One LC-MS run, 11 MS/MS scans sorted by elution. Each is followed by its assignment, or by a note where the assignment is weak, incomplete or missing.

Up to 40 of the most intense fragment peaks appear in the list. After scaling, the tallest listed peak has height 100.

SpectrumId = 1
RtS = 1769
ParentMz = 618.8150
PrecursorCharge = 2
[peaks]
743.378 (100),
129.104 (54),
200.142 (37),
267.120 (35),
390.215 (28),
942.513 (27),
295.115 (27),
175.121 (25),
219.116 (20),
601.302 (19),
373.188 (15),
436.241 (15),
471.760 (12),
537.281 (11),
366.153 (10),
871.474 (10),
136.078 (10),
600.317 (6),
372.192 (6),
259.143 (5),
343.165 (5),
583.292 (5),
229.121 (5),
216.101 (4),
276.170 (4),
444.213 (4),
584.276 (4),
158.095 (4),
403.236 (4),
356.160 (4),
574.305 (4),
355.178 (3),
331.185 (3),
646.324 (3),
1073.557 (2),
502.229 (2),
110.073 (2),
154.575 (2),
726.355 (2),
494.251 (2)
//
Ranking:
1. YMAKPNEVER, very high, 99%
Explained peaks:
m/z 136.08: immonium Y
m/z 158.10: y1-17
m/z 175.12: y1
m/z 200.14: int(AK)
m/z 229.12: int(EV)
m/z 267.12: a2
m/z 295.12: b2
m/z 331.19: int(MAK)
m/z 343.17: int(NEV)
m/z 366.15: b3
m/z 372.19: y6^2
m/z 403.24: y3
m/z 436.24: y7^2
m/z 471.76: y8^2
m/z 494.25: b4
m/z 537.28: y9^2
m/z 646.32: y5
m/z 726.36: y6-17
m/z 743.38: y6
m/z 871.47: y7
m/z 942.51: y8
m/z 1073.56: y9

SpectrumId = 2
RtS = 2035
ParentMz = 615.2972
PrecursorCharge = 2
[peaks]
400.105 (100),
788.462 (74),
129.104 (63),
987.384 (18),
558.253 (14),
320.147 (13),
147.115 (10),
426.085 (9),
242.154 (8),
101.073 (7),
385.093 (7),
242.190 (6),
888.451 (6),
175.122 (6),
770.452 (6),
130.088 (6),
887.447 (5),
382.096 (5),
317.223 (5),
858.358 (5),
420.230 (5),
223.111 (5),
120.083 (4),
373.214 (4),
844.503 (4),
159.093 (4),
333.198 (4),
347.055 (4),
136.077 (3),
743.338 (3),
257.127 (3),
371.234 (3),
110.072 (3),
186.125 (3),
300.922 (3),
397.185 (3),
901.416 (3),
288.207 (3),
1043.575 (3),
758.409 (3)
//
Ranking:
1. LKEDC[Carbamidomethyl]YSWK at M+1, very high, 99%
Explained peaks:
m/z 129.10: y1-18
m/z 130.09: y1-17
m/z 136.08: immonium Y
m/z 147.12: y1
m/z 159.09: immonium W
m/z 242.19: b2
m/z 333.20: y2
m/z 371.23: b3
m/z 420.23: y3
m/z 558.25: y8^2
m/z 858.36: y6

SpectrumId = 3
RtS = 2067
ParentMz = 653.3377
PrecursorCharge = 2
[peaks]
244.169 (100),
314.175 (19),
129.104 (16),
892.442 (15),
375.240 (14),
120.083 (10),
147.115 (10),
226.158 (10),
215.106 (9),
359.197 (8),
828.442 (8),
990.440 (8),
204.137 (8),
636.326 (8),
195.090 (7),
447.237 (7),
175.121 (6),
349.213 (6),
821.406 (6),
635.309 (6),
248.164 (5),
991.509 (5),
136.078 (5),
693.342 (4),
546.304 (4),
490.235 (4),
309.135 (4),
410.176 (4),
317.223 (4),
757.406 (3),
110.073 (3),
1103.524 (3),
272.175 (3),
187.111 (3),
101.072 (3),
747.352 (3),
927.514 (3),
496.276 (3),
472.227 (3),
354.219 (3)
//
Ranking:
1. VDVVAQM[Oxidation]VSANR at M+1, high, 90%
Explained peaks:
m/z 101.07: immonium Q
m/z 175.12: y1
m/z 187.11: a2
m/z 215.11: b2
m/z 314.18: b3
m/z 447.24: y4
m/z 546.30: y5
m/z 693.34: y6
m/z 757.41: y7-64
m/z 821.41: y7
m/z 828.44: y8-64
m/z 892.44: y8
m/z 927.51: y9-64
m/z 991.51: y9

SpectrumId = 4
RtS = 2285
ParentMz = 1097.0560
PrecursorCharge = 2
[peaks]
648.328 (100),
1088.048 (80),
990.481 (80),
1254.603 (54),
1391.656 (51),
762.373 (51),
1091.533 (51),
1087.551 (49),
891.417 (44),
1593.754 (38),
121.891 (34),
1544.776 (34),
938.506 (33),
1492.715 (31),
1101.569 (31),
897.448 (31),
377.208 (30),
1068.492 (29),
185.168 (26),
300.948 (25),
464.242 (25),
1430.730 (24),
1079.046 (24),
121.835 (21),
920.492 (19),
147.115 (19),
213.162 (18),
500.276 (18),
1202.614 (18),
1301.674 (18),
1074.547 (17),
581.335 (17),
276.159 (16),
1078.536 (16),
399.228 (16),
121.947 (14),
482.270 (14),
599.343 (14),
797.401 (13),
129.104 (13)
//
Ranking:
1. LVGETVTTHYTVENPSSTEK at M+1, very high, 99%
Explained peaks:
m/z 129.10: y1-18
m/z 147.12: y1
m/z 185.17: a2
m/z 213.16: b2
m/z 276.16: y2
m/z 377.21: y3
m/z 399.23: b4
m/z 464.24: y4
m/z 482.27: b5-18
m/z 500.28: b5
m/z 581.34: b6-18
m/z 599.34: b6
m/z 648.33: y6
m/z 762.37: y7
m/z 891.42: y8
m/z 897.45: y16^2
m/z 920.49: b9-18
m/z 938.51: b9
m/z 990.48: y9
m/z 1087.55: precursor-18^2
m/z 1088.05: precursor-17^2
m/z 1091.53: y10
m/z 1101.57: b10
m/z 1202.61: b11
m/z 1254.60: y11
m/z 1301.67: b12
m/z 1391.66: y12
m/z 1430.73: b13
m/z 1492.72: y13
m/z 1544.78: b14
m/z 1593.75: y14

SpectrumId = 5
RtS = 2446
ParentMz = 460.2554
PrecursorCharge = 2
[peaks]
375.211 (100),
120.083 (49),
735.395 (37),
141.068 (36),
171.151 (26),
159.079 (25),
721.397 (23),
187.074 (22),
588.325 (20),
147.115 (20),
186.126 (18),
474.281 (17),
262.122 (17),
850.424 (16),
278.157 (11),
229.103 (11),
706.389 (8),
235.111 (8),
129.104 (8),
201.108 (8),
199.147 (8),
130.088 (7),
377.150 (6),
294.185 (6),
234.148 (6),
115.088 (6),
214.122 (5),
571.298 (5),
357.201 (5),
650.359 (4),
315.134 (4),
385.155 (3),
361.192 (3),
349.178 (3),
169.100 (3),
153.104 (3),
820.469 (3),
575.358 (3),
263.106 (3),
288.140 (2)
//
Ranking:
1. NVMLIDSK, moderate, 65%
Explained peaks:
m/z 129.10: y1-18
m/z 130.09: y1-17
m/z 147.12: y1
m/z 186.13: a2
m/z 214.12: b2
m/z 234.15: y2
m/z 349.18: y3
m/z 706.39: y6

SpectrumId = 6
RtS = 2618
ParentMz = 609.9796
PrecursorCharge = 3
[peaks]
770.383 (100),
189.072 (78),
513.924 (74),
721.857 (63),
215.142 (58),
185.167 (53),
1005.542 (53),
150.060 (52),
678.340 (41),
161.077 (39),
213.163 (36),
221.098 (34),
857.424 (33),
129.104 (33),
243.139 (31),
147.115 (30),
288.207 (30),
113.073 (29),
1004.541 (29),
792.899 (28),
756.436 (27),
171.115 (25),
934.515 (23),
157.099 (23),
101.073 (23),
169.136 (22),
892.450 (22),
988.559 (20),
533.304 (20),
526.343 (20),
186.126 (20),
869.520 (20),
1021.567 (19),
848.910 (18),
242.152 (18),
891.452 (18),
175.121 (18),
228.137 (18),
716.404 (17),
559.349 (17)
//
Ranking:
1. IEESN[Deamidated]HQGMLQVEALK at M+1, very low, 35%
2. IEESNHQ[Deamidated]GMLQVEALK at M+1, very low, 10%
Explained peaks (top candidate):
m/z 101.07: immonium Q
m/z 129.10: y1-18
m/z 147.12: y1
m/z 215.14: a2
m/z 243.14: b2
m/z 559.35: y5
m/z 792.90: y14^2
m/z 848.91: y15-17^2
m/z 857.42: y15^2
m/z 988.56: y9

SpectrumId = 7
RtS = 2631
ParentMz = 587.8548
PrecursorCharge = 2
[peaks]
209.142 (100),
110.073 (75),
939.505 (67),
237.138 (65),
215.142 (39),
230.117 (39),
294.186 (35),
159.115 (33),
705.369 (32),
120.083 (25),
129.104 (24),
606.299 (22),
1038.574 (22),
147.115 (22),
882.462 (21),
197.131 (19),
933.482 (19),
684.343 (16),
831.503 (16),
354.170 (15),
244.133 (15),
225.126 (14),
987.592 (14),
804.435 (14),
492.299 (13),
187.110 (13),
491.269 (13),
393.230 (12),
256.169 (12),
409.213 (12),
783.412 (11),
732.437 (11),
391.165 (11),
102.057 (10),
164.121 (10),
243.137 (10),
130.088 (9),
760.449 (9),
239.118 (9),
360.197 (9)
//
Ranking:
1. SVGVVTSIVGQK at M+1, high, 85%
Explained peaks:
m/z 129.10: y1-18
m/z 130.09: y1-17
m/z 147.12: y1
m/z 159.12: a2
m/z 187.11: b2
m/z 244.13: b3
m/z 732.44: y7
m/z 831.50: y8
m/z 987.59: y10

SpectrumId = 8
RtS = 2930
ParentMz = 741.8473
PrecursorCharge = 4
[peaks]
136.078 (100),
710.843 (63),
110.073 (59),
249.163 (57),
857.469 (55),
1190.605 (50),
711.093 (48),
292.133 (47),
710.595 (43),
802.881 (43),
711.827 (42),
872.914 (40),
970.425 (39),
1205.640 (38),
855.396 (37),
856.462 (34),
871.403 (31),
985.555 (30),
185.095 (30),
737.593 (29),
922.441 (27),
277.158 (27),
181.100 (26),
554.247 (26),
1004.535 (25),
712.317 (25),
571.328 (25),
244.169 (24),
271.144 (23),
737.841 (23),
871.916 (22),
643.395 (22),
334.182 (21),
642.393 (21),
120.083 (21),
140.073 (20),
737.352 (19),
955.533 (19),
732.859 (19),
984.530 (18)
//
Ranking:
1. QTGNEN[Deamidated]M[Oxidation]IILHC[Carbamidomethyl]LPAFHDTETEYGR at M+1, very low, 25%
2. QTGN[Deamidated]ENM[Oxidation]IILHC[Carbamidomethyl]LPAFHDTETEYGR at M+1, very low, 20%
3. Q[Deamidated]TGNENM[Oxidation]IILHC[Carbamidomethyl]LPAFHDTETEYGR at M+1, very low, 10%
Explained peaks (top candidate):
m/z 110.07: immonium H
m/z 120.08: immonium F
m/z 136.08: immonium Y
m/z 554.25: y9^2
m/z 711.83: y12^2
m/z 737.35: b19^3
m/z 855.40: y7
m/z 970.43: y8

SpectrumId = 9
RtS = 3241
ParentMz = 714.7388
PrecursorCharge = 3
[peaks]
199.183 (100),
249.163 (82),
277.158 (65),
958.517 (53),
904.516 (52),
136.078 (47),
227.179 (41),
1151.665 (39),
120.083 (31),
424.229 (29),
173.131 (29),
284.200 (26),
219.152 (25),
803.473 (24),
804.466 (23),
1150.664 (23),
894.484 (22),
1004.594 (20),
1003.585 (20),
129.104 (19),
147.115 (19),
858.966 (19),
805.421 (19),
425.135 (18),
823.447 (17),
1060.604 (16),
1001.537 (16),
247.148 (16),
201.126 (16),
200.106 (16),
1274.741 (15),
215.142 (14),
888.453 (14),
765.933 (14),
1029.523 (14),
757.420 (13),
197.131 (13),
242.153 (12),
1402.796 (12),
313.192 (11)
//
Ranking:
1. ILGAAADQGATLTEIKQ[Deamidated]LAEK, high, 90%
Explained peaks:
m/z 129.10: y1-18
m/z 147.12: y1
m/z 199.18: a2
m/z 200.11: int(GAA)
m/z 227.18: b2
m/z 242.15: int(LGA)
m/z 284.20: b3
m/z 313.19: int(LGAA)
m/z 757.42: y14-17^2
m/z 765.93: y14^2
m/z 823.45: y15^2
m/z 858.97: y16^2
m/z 894.48: y17^2
m/z 958.52: y19^2
m/z 1060.60: y9
m/z 1274.74: y11
m/z 1402.80: y13

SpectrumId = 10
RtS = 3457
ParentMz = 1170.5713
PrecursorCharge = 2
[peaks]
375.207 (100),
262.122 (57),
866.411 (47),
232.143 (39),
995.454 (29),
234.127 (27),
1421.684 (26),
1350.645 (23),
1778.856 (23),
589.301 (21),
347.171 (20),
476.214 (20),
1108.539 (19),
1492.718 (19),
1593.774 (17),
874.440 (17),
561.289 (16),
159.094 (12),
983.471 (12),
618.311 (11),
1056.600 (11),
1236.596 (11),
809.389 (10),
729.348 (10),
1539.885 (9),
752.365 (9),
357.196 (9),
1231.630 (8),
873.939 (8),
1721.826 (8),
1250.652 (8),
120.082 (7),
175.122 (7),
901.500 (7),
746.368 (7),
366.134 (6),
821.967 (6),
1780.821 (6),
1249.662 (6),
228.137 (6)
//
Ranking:
1. NFLWGGATAANQLEGGYLEDGR at M+1, very high, 99%
Explained peaks:
m/z 120.08: immonium F
m/z 159.09: immonium W
m/z 175.12: y1
m/z 232.14: y2
m/z 234.13: a2
m/z 262.12: b2
m/z 347.17: y3
m/z 357.20: b3-18
m/z 375.21: b3
m/z 476.21: y4
m/z 561.29: b4
m/z 589.30: y5
m/z 618.31: b5
m/z 729.35: b7-17
m/z 746.37: b7
m/z 752.37: y6
m/z 809.39: y7
m/z 866.41: y8
m/z 995.45: y9
m/z 1108.54: y10
m/z 1236.60: y11
m/z 1350.65: y12
m/z 1421.68: y13
m/z 1492.72: y14
m/z 1593.77: y15
m/z 1721.83: y17
m/z 1778.86: y18

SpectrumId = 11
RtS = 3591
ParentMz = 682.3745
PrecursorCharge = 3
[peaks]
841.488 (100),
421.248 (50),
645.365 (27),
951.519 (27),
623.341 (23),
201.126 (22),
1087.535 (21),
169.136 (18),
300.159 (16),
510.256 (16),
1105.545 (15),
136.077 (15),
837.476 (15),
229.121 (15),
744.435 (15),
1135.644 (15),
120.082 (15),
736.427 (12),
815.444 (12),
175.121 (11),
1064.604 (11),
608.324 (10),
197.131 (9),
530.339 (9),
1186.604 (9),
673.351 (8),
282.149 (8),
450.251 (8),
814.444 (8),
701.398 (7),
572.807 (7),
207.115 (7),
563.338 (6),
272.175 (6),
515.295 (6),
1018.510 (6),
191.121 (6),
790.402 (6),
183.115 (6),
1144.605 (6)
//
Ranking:
1. YALTHGFLDSVPVDEILR, high, 90%
Explained peaks:
m/z 120.08: immonium F
m/z 136.08: immonium Y
m/z 169.14: int(VP-28)
m/z 175.12: y1
m/z 197.13: int(VP)
m/z 201.13: int(LD-28)
m/z 207.12: a2
m/z 229.12: int(LD)
m/z 421.25: y7^2
m/z 530.34: y4
m/z 645.37: y5
m/z 744.44: y6
m/z 790.40: b7
m/z 841.49: y7
m/z 1018.51: b9
m/z 1087.54: b10-18
m/z 1105.55: b10
m/z 1186.60: b11-18

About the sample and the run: The sample: material: bacterial cells; medium: meat simulation medium; time: exponential growth phase. Protein digestion was performed with trypsin. Data were collected with HCD fragmentation on Q Exactive HF-X.